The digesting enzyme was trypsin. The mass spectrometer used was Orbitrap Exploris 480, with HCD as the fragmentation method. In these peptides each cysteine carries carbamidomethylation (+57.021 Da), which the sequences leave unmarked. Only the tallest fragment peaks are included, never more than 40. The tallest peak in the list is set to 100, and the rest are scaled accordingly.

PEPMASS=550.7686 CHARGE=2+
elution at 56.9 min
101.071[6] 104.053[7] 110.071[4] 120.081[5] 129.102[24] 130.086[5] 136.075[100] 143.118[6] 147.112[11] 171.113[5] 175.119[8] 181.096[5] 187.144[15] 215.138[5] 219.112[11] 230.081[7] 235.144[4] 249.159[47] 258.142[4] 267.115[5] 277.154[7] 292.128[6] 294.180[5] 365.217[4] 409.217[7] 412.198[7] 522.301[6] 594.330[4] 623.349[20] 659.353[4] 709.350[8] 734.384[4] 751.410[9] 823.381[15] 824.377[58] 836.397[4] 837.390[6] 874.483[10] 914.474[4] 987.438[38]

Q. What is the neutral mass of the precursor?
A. Neutral mass = 2 × (m/z − 1.00728) = 1099.523 Da.

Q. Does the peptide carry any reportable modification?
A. No modifications to list.

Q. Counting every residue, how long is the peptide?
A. 9 residues in total.

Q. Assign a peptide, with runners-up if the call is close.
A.
#1 IYDDQTAFK (confidence 0.99)

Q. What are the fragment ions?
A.
101.07 → Q immonium
120.08 → F immonium
129.10 → y1-H2O
130.09 → y1-NH3
136.08 → Y immonium
147.11 → y1
219.11 → int AF
249.16 → a2
277.15 → b2
294.18 → y2
365.22 → y3
709.35 → y6
824.38 → y7
987.44 → y8

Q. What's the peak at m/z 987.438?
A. It is y8 at m/z 987.438: the last 8 residues (YDDQTAFK), charge 1+.